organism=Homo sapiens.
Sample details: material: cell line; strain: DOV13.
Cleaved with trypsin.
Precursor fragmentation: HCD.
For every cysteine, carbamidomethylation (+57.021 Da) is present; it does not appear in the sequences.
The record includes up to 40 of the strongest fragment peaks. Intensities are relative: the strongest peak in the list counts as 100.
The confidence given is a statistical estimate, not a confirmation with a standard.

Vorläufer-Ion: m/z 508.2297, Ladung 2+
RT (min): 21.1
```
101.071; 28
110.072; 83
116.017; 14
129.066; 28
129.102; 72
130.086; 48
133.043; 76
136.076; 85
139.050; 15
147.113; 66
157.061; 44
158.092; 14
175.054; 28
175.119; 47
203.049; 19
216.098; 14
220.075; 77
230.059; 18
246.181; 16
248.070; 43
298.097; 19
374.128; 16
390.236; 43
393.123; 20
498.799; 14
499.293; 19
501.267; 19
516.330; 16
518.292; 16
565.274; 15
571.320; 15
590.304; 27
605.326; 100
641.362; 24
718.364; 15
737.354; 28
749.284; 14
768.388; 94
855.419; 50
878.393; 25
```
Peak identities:
* 101.07 = imm. Q
* 129.10 = y1-18
* 130.09 = y1-17
* 133.04 = a1
* 136.08 = imm. Y
* 147.11 = y1
* 216.10 = internal SQ
* 220.08 = a2
* 230.06 = b2-18
* 246.18 = y2
* 248.07 = b2
* 390.24 = y4
* 393.12 = b3-18
* 501.27 = y5-17
* 518.29 = y5
* 605.33 = y6
* 768.39 = y7
* 855.42 = y8
Candidate: CSYSQGSVK, 0.99
Mods: only the fixed ones
Calculated monoisotopic mass: 1014.4440 Da
Bonds covered: 7 of 8
Stretches of unproven order: G6-S7